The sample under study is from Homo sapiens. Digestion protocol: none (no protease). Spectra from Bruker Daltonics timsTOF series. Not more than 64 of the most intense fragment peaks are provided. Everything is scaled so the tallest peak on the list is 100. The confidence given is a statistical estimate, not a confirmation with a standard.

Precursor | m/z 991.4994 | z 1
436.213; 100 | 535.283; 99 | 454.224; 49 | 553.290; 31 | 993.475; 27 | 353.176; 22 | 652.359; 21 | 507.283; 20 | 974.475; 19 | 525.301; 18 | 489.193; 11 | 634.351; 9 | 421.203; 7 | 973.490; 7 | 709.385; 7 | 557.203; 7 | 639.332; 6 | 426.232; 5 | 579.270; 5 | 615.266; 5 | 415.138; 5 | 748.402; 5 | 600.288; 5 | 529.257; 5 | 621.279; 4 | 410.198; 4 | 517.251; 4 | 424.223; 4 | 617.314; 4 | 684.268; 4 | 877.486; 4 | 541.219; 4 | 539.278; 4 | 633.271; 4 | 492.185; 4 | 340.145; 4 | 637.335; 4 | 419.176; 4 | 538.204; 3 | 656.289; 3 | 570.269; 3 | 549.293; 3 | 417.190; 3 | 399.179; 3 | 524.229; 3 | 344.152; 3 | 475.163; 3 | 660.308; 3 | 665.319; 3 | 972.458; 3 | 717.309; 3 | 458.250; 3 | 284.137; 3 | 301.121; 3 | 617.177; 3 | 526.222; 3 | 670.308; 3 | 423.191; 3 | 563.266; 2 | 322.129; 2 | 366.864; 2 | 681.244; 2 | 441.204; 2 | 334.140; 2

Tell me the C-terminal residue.
Tyrosine, Y.

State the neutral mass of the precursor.
Computed: 990.492 Da. Method: (m/z − 1.00728) × 1.

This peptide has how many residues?
The peptide has 9 residues.

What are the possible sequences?
- [-17.0265]-QLQTVVGTY - 0.99

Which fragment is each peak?
y_3 (340.145), b_3 (353.176), y_4-18 (421.203), a_4 (426.232), b_4-18 (436.213), b_4 (454.224), a_5 (525.301), b_5-18 (535.283), b_5 (553.290), b_6-18 (634.351), y_6 (639.332), b_6 (652.359), b_7 (709.385), precursor-18 (973.490), precursor-17 (974.475)

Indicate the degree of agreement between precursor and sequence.
theoretical_mz=991.5095; error=-10.2 ppm.

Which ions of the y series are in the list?
y3 and y6.